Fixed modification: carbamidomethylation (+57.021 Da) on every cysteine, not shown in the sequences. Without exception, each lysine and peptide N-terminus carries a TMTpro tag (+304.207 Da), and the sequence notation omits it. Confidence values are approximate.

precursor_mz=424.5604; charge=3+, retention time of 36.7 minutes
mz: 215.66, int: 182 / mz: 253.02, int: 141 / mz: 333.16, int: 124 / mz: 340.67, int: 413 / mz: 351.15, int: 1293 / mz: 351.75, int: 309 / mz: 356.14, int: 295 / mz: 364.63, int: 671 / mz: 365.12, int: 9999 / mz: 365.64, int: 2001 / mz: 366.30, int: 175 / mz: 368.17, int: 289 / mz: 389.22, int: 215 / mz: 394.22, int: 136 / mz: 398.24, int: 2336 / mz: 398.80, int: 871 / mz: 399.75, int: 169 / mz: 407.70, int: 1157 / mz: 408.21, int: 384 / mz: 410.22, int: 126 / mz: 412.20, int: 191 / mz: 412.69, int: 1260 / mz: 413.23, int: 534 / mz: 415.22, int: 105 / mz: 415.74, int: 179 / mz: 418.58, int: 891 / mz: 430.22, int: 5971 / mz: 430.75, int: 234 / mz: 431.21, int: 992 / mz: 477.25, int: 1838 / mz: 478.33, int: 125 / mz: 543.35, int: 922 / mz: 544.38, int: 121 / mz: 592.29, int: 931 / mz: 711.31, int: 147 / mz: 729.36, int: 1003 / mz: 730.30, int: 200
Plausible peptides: {"GDDHLPTGR": "99%"}
Error: +0.2 ppm
Intensity explained: 72%
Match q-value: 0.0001
Protein match: Aldose epimerase family protein (KY5_4252, A0A291QBU5)
Order taken from the database: G1-D2, P6-R9
Ions assigned:
340.67,y6++
356.14,b4-H2O++
365.12,b4++
389.22,y7-H2O++
398.24,y7++
412.69,b5-H2O++
418.58,p-H2O+++
430.22,y4
477.25,b2
478.33,b2 isotope
543.35,y5
544.38,y5 isotope
592.29,b3
729.36,b4
730.30,b4 isotope

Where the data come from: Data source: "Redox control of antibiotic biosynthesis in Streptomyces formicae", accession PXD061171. The material is from Streptomyces formicae. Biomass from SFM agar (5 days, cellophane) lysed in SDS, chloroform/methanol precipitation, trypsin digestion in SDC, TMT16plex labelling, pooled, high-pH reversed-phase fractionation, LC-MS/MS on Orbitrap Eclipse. Sample conditions: material: whole-cell biomass; medium: SFM agar; time: 5 days growth. Proteolysis: trypsin. Peptides were fragmented with CID and the spectra were recorded on Orbitrap Eclipse. Low-resolution MS/MS; allow 0.5 m/z on fragment masses.